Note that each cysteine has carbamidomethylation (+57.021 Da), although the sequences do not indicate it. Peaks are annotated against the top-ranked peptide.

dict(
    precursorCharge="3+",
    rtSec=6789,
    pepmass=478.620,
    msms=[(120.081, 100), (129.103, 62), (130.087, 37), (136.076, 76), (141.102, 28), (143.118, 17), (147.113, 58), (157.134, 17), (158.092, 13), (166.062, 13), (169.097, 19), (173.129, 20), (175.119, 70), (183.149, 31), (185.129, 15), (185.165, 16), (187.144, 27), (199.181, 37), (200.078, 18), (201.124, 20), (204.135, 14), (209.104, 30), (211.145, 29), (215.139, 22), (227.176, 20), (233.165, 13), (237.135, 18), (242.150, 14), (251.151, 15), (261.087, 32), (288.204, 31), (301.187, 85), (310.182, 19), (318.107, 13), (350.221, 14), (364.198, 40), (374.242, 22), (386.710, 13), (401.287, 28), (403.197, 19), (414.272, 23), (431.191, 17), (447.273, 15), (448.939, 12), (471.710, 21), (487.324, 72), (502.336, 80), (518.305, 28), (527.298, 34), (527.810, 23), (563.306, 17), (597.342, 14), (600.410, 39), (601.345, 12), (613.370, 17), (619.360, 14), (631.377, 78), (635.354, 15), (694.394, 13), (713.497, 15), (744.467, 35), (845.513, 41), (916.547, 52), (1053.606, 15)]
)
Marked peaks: y1 (175.119), y2 (288.204), y3 (401.287), y4 (502.336), y5 (631.377), y6 (744.467), y7 (845.513), y8 (916.547), y9 (1053.606), b2 (169.097), b5 (518.305), y1-NH3 (158.092), y5-H2O (613.370), a2 (141.102), int. LVH (350.221), int. PLVH (447.273), int. PLVHAT (619.360)
Ranked matches:
* APLVHATLETLLR: 99%
Chemical formula: C65H112N18O18
Calculated mass: 1432.8402 Da
Matched intensity: 31%
Protein: Exportin-1 (XPO1, O14980)
Location: 219-231
Species: Homo sapiens
Residues the ladder does not order: A1-P2, L3-V4

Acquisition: In terms of species, the sample is from Homo sapiens. Experimental condition: run type: fraction series; strain: HEK293; material: cells; dose: 250 µg peptide; fraction: 06. Fragmentation mode: HCD.